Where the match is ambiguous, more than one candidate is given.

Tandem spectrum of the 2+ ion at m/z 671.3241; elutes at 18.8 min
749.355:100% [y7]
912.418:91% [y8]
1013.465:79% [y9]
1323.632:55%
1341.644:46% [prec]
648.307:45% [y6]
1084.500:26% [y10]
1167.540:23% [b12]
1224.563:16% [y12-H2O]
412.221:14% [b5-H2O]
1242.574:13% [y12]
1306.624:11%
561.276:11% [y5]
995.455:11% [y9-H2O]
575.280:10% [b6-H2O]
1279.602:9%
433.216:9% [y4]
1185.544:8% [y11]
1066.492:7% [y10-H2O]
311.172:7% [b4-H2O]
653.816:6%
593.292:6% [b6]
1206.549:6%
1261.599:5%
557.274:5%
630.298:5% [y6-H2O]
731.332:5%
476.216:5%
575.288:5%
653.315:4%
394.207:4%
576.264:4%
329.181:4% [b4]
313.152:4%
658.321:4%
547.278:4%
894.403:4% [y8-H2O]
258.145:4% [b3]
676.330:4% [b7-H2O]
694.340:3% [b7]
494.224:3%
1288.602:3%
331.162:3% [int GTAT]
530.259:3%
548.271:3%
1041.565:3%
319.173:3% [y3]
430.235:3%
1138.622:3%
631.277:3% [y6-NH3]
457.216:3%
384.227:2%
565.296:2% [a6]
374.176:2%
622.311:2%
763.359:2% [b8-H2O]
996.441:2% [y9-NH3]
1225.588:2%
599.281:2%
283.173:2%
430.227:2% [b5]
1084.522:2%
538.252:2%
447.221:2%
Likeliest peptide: VGTATYTSQNGSR
Reliability: 99%
Competing matches: none in contention
Elemental formula: C54H88N18O22
Calculated mass: 1340.6321 Da
Backbone bonds with an ion: 11 of 12
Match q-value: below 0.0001
Observed mass: 1340.634 Da
Order taken from the database: G11-S12

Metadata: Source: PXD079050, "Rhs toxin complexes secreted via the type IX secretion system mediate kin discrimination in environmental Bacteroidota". Organism(s): Chryseobacterium nematophagum. The sample: material: culture supernatant (secreted proteins); genotype: wild type; time: overnight culture; extract: TCA precipitation. The digest was prepared with trypsin. What were the spectra measured on? timsTOF HT.